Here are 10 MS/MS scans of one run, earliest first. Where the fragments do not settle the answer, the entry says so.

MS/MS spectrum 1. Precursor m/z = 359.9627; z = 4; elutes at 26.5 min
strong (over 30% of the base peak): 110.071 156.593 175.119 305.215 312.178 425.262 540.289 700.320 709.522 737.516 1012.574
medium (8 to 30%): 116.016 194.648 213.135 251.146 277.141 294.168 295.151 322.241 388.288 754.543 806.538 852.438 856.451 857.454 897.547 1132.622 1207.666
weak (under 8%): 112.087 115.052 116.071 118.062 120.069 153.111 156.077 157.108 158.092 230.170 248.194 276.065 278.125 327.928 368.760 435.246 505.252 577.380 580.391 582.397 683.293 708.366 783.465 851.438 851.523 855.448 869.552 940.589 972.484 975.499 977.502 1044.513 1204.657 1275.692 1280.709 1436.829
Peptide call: no peptide assigned
Precursor neutral mass: 1435.822 Da

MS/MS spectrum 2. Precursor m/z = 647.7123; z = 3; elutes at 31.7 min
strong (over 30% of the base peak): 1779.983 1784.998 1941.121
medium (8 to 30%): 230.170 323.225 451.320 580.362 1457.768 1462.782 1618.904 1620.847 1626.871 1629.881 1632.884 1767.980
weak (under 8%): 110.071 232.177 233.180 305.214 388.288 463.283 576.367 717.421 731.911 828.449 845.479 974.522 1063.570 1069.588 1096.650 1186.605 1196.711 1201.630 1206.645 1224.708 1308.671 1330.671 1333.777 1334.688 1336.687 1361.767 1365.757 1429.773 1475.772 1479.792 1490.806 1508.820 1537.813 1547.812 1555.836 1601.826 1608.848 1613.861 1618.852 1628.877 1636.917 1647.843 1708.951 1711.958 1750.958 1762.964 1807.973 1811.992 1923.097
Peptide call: no confident match
Precursor neutral mass: 1940.115 Da

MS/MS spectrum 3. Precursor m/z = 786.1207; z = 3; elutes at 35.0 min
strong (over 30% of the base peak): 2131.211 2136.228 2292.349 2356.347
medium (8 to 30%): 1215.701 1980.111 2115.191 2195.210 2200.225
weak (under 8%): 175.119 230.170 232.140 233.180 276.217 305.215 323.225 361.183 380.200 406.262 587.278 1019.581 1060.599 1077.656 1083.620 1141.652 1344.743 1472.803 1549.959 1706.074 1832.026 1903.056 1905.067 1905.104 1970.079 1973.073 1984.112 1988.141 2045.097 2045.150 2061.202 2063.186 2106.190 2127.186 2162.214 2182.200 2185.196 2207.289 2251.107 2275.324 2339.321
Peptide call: (tmtpro)-M(ox)K(tmtpro)QEPVK(tmtpro)PEEGR
Match confidence: high
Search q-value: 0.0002; Precursor neutral mass: 2355.340 Da
Fragment matches: 175.119 [y1]; 232.140 [y2]; 361.183 [y3]; 587.278 [y5]; 1019.581 [y6]; 1215.701 [y8]; 1344.743 [y9]; 1472.803 [y10]; 1905.104 [y11]; 1141.652 [b4]; 1077.656 [b4-CH4SO]; 1706.074 [b7-CH4SO]; 2356.347 [prec]; 305.215 [tag ion]

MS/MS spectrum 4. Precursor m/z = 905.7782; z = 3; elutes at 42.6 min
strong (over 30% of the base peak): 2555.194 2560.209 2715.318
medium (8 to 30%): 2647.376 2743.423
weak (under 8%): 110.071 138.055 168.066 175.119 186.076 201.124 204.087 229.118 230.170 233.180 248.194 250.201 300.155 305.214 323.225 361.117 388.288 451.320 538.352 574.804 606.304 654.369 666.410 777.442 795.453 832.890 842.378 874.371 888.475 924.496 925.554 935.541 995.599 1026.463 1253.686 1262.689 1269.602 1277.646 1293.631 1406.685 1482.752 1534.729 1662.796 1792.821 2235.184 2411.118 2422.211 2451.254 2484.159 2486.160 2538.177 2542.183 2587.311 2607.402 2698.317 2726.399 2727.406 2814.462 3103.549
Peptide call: none found
Precursor neutral mass: 2714.313 Da

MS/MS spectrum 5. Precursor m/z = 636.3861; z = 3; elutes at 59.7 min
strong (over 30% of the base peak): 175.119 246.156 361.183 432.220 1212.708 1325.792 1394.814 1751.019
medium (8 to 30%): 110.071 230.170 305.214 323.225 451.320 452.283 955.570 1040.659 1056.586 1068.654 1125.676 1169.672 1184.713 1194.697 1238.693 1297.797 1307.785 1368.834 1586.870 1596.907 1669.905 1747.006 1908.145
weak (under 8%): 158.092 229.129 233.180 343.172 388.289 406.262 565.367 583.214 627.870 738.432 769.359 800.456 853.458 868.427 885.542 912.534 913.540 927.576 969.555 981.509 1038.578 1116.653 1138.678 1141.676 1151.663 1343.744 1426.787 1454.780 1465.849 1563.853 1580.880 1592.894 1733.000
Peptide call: (tmtpro)-EK(tmtpro)ESFNLK(tmtpro)
Match confidence: very low
Precursor neutral mass: 1906.136 Da
Fragment matches: 451.320 [y1]; 912.534 [y5]; 1343.744 [b6]; 406.262 [a1]; 305.214 [tag ion]

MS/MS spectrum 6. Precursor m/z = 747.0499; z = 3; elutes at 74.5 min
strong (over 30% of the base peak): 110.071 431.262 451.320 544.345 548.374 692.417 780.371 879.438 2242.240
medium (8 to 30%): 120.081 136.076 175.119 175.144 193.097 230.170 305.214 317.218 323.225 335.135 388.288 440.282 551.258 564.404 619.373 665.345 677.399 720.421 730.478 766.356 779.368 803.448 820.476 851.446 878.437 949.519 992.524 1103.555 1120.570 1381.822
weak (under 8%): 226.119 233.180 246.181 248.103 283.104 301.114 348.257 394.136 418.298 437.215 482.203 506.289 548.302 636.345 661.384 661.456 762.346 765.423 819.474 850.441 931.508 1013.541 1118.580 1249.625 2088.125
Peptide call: none found
Precursor neutral mass: 2238.128 Da

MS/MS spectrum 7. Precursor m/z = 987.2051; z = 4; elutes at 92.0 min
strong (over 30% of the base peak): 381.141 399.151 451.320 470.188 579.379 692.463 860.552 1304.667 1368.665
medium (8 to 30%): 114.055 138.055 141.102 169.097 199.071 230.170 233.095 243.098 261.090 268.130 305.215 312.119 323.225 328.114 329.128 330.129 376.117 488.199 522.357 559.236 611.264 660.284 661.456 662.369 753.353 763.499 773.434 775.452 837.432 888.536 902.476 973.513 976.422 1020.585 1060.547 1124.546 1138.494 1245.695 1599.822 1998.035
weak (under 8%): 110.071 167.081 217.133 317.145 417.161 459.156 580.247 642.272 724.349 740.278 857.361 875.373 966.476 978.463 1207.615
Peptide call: no peptide assigned
Precursor neutral mass: 3944.791 Da

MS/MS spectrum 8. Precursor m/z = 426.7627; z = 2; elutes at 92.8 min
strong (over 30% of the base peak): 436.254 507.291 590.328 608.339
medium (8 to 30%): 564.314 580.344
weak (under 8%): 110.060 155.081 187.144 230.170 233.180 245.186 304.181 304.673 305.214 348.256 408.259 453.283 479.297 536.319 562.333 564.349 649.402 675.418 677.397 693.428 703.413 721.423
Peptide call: none found
Precursor neutral mass: 851.511 Da

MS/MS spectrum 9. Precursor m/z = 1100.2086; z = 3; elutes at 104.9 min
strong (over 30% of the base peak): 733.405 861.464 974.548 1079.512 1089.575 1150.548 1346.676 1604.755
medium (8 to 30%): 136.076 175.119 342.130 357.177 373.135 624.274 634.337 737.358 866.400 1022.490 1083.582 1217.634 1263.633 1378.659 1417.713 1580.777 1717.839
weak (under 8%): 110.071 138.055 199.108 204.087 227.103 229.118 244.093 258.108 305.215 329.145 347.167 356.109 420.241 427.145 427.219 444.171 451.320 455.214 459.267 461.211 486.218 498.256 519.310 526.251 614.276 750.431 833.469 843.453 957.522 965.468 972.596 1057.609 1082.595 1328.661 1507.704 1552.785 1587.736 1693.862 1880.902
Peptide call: none found
Precursor neutral mass: 3297.604 Da

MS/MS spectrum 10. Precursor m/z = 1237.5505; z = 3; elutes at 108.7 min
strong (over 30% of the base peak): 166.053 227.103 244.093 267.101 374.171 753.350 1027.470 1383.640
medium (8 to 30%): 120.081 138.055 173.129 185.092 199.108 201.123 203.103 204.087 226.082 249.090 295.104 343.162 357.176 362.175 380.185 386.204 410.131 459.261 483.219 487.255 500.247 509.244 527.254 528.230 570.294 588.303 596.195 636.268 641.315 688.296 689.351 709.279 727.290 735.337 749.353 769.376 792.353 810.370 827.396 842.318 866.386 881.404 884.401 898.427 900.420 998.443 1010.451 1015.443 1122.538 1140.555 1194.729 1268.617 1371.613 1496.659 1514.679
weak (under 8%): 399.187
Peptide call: none found
Precursor neutral mass: 3709.630 Da

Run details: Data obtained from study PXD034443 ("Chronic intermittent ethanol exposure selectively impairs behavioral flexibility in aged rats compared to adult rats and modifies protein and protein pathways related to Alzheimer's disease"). The sample comes from Rattus norvegicus. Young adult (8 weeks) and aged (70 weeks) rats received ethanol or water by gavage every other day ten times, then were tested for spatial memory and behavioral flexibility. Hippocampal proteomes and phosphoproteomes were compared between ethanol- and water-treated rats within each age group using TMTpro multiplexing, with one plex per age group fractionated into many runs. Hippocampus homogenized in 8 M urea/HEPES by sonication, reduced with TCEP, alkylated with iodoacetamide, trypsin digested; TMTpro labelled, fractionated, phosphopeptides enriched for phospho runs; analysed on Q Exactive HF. Recorded for this sample: material: hippocampus; time: young adult (8 weeks old at start); tmt mix: ethanol gavage and water gavage rats; fraction: 8. Digestion was done with trypsin. Instrument | Q Exactive HF.